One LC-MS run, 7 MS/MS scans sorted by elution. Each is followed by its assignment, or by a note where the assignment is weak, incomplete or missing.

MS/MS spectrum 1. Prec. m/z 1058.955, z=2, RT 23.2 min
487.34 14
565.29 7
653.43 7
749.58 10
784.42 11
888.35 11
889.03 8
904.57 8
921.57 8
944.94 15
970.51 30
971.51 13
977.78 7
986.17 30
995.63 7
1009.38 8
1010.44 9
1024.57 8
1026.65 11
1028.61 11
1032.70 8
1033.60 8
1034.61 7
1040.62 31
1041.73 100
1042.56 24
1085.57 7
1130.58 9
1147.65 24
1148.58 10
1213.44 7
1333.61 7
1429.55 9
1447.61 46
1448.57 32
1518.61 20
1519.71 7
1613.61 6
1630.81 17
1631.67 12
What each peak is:
1447.61	y12
1448.57	y12 isotope
970.51	y8
986.17	b18++
1147.65	b11
1518.61	y13
1630.81	b15
944.94	y17++
487.34	y4
971.51	y8 isotope
1631.67	b15 isotope
784.42	y6
888.35	y16++
1148.58	b11 isotope
749.58	b8-H2O
1130.58	b11-NH3
1429.55	y12-H2O
921.57	b17++
904.57	b9
1032.70	b10
1085.57	y9
1213.44	y10
653.43	b7-NH3
1519.71	y13 isotope
565.29	b11-H2O++
1613.61	b15-NH3
Leading candidate: NNLGAEAPHQN(+0.98)GEC(+57.02)HPNEK (99%)
Theoretical neutral mass: 2115.9028 Da; Bond coverage: 11 of 18; Protein match: Heat shock protein 105 kDa (Hsph1, Q61699)

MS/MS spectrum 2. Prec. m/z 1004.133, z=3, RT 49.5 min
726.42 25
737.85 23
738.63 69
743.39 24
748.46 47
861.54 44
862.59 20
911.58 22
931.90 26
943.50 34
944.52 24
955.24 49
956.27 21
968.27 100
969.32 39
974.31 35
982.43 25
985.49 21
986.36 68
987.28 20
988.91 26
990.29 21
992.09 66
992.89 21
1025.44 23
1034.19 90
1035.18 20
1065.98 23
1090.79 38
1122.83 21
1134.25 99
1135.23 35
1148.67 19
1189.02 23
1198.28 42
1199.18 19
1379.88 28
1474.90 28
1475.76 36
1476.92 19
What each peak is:
1134.25	y22++
1034.19	y20++
955.24	y18++
748.46	y7
861.54	y8
1198.28	y24++
1090.79	y21++
943.50	b9
1379.88	b27-H2O++
982.43	b10-H2O
726.42	b7-NH3
944.52	b9 isotope
743.39	b7
1065.98	b21-H2O++
911.58	y17++
1122.83	b22-H2O++
862.59	y8 isotope
1148.67	y11
Leading candidate: DDQQQGASLGTSQDNSQTSSLIDGQTLSK with an M+1 precursor (60%); DDQQQGASLGTSQDN(+0.98)SQTSSLIDGQTLSK (10%); DDQQQGASLGTSQDNSQ(+0.98)TSSLIDGQTLSK (5%)

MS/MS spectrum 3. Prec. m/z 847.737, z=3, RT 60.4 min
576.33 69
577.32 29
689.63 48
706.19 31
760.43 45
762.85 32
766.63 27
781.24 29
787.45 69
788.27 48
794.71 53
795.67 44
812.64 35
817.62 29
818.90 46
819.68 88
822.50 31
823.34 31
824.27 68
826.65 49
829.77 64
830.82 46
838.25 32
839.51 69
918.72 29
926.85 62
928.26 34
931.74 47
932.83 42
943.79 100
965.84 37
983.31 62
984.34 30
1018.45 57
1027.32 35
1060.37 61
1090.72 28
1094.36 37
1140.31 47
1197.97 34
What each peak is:
576.33	y5
926.85	y16++ or b16++
1018.45	y9
689.63	y6 or b6
760.43	y7
1027.32	b18++
1197.97	b21++
577.32	y5 isotope
817.62	b7
1090.72	b10
766.63	y20-H2O+++
Leading candidate: LIEPHVQASN(+0.98)SC(+57.02)WEEAISQVDK (80%); LIEPHVQ(+0.98)ASNSC(+57.02)WEEAISQVDK (10%)
The fragments leave the site open.
Protein match: Vezatin (Vezt, Q3ZK22)

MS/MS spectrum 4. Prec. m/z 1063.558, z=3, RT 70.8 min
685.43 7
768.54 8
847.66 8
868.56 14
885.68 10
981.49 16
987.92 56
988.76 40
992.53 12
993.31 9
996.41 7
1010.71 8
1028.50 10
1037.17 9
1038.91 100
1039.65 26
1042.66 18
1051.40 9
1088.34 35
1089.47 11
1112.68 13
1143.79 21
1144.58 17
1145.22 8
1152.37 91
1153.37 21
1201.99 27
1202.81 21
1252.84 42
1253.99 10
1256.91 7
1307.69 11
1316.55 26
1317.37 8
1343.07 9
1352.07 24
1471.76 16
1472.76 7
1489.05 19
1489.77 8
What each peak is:
1038.91	y18++
1152.37	y20++
1252.84	y22++
1088.34	y19++
1201.99	y21++
1316.55	y23++
1352.07	y24++
1143.79	y20-H2O++
1489.05	y27++
868.56	b9-NH3
1112.68	b11
1307.69	y23-H2O++
885.68	b9
1343.07	b25++ or y24-H2O++
847.66	y7
685.43	b7
996.41	b10-NH3
Leading candidate: IVSGEAQTVQVTPEN(+0.98)LQDFVGKPVFTVER (55%); IVSGEAQTVQVTPENLQ(+0.98)DFVGKPVFTVER (25%)
The fragments leave the site open.

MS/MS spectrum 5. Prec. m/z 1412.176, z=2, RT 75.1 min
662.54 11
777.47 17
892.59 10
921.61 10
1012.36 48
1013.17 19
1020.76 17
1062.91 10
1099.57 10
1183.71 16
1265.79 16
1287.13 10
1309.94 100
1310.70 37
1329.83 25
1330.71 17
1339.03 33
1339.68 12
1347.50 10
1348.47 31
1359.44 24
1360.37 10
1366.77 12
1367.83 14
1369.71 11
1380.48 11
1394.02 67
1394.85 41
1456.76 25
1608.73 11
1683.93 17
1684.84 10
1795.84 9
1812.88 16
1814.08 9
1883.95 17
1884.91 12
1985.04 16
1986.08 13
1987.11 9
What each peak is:
1339.03	b21++
1456.76	y11
777.47	y6
1020.76	y8
1883.95	y15
1683.93	y13
1265.79	y20++
1985.04	y16
1183.71	y9
1812.88	y14
1986.08	y16 isotope
1884.91	y15 isotope
1366.77	b11
1369.71	y10
662.54	y5
921.61	b7-H2O
1347.50	y21++
1684.84	y13 isotope
892.59	y7
1814.08	y14 isotope
1795.84	y14-NH3
Leading candidate: EYWFVLTAENLSWYKDDEEKEK with an M+1 precursor (98%)
Theoretical neutral mass: 2821.3123 Da; Bond coverage: 14 of 21; Protein match: Dynamin-1 (Dnm1, P39053)

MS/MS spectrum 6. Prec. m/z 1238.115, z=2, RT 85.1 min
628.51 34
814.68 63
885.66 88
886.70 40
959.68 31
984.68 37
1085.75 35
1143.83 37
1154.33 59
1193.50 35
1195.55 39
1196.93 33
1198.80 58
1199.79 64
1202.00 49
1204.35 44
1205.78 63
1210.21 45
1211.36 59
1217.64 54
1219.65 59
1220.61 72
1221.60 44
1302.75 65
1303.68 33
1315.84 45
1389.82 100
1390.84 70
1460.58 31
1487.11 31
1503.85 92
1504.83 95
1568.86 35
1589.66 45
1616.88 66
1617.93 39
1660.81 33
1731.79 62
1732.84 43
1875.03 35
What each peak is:
1389.82	y13
1504.83	y14 isotope
1503.85	y14
885.66	y8
1390.84	y13 isotope
1616.88	y15
1302.75	y12
814.68	y7
1589.66	b15
886.70	y8 isotope
1617.93	y15 isotope
984.68	y9
1085.75	b10
1875.03	y17
628.51	y6
1303.68	y12 isotope
1660.81	b16
Leading candidate: LANDADEELNSC(+57.02)SAVAWLILAAK with an M+1 precursor (90%)
Theoretical neutral mass: 2473.2159 Da; Bond coverage: 9 of 22; Protein match: Wolframin (Wfs1, P56695)

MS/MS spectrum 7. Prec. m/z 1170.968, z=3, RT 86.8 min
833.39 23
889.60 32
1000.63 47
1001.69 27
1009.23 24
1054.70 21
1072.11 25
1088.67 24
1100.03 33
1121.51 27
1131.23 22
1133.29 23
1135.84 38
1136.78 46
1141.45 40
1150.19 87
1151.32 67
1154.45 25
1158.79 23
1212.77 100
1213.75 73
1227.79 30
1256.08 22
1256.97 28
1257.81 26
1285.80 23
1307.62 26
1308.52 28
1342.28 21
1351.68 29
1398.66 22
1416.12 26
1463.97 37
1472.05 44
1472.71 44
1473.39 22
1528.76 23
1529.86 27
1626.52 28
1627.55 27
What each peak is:
1212.77	y11
1150.19	b20++
1213.75	y11 isotope
1000.63	y9
1472.05	y26++
1100.03	y29+++
889.60	b15++
1626.52	b29++
1001.69	y9 isotope
1307.62	y23++
1009.23	b27+++
1158.79	y21++
833.39	b14++
1528.76	y27++
1256.08	b22++
1398.66	b25++
Leading candidate: DVQIILESC(+57.02)HNQNLLGTILHPN(+0.98)GNITELLLK (85%)
Theoretical neutral mass: 3509.8552 Da; Bond coverage: 12 of 30; Protein match: Staphylococcal nuclease domain-containing protein 1 (Snd1, Q78PY7)

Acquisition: The sample was prepared from Mus musculus. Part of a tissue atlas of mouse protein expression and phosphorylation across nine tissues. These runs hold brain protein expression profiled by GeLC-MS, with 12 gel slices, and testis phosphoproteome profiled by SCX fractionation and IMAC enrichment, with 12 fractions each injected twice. Tissue protein extracts separated by SDS-PAGE (65 µg), gel slices digested in-gel with trypsin; phosphopeptides enriched by SCX fractionation and IMAC; LC-MS/MS on LTQ-Velos-Orbitrap. Recorded for this sample: run type: fraction series; material: brain; extract: whole proteome, in-gel tryptic digest; fraction: 5. Digestion was done with trypsin. Which fragmentation method? CID. Fragments were measured at unit resolution, so match them within 0.5 m/z.